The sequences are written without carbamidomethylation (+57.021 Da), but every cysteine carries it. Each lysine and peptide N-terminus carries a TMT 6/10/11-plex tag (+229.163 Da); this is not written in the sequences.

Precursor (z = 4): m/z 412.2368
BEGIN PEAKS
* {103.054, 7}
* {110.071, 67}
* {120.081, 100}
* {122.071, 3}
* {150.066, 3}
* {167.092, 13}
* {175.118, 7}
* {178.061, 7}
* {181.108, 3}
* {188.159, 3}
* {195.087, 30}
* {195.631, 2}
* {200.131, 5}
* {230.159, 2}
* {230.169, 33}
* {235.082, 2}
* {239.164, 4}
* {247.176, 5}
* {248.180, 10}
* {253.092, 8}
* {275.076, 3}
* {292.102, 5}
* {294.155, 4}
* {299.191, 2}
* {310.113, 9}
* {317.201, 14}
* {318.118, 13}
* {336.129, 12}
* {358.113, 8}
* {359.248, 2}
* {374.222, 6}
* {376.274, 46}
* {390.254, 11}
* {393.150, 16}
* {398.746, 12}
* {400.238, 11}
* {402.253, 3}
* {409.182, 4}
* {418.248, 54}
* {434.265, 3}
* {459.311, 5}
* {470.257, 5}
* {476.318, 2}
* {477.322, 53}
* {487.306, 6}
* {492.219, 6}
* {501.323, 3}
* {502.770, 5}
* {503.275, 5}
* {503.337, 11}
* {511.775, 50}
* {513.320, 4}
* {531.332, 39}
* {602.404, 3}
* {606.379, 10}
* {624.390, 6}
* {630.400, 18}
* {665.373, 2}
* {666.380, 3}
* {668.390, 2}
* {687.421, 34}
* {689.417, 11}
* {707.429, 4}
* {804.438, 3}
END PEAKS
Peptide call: STLVGHDT(-18.01)FTK - probable, 90%
Molecular formula: C69[13C]8H122N16[15N]2O21 | Theoretical neutral mass: 1644.9241 Da | Matched intensity: 86% | Cleavages seen: 9 of 10 | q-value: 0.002 | Protein match: Streptavidin (P22629)
Interpreted peaks: y_1 at 376.274 | y_2 at 477.322 | y_2++ at 239.164 | y_3 at 624.390 | y_4 at 707.429 | y_10++ at 665.373 | b_1 at 317.201 | b_2 at 418.248 | b_3 at 531.332 | b_4 at 630.400 | b_5 at 687.421 | b_7++ at 470.257 | b_8++ at 511.775 | y_1-NH3 at 359.248 | y_2-H2O at 459.311 | y_2-H2O++ at 230.159 | y_3-H2O at 606.379 | y_4-H2O at 689.417 | y_5-H2O at 804.438 | b_2-H2O at 400.238 | b_3-H2O at 513.320 | b_8-H2O++ at 502.770 | a_2 at 390.254 | a_3 at 503.337 | a_4 at 602.404 | internal GH-CO at 167.092 | internal GH at 195.087 | internal HD at 253.092 | internal VGH at 294.155 | internal GHD at 310.113 | internal HDT(-18.01)-H2O at 318.118 | internal HDT(-18.01) at 336.129 | internal GHDT(-18.01) at 393.150 | internal VGHD at 409.182 | imm(H) at 110.071 | imm(F) at 120.081 | tag ion at 230.169 | b_8-H2O++ iso1 at 503.275

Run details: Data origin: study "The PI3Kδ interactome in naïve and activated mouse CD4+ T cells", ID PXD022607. Source species: Mus musculus. Digested with trypsin. The instrument in this experiment was Q Exactive Plus; ions were fragmented by HCD.